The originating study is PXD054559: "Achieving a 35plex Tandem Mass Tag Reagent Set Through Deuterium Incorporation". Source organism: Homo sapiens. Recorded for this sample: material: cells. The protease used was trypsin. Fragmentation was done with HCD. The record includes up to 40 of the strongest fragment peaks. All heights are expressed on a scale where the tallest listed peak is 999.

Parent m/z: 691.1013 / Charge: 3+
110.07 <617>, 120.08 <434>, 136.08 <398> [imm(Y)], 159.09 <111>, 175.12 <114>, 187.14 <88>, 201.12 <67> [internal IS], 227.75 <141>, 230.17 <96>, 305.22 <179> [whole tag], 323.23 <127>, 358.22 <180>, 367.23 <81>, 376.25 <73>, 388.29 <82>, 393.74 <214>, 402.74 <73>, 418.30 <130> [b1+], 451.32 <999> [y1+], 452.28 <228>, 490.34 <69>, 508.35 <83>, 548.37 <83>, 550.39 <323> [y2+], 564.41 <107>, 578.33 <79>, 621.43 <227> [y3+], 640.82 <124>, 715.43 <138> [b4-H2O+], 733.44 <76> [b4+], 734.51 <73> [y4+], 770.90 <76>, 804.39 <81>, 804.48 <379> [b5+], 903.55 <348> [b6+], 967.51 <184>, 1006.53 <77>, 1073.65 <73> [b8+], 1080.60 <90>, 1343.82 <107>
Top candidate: [TMTpro]-IDISAVVAYTIAVK[TMTpro]
Probability correct: 90%
PTMs: a TMTpro tag on the N-terminus and a TMTpro tag on K14
Theoretical neutral mass: 2070.2586 Da
Precursor mass error: +11.3 ppm
Explained intensity: 47%
Taxon: Homo sapiens
Neutral mass: 2070.282 Da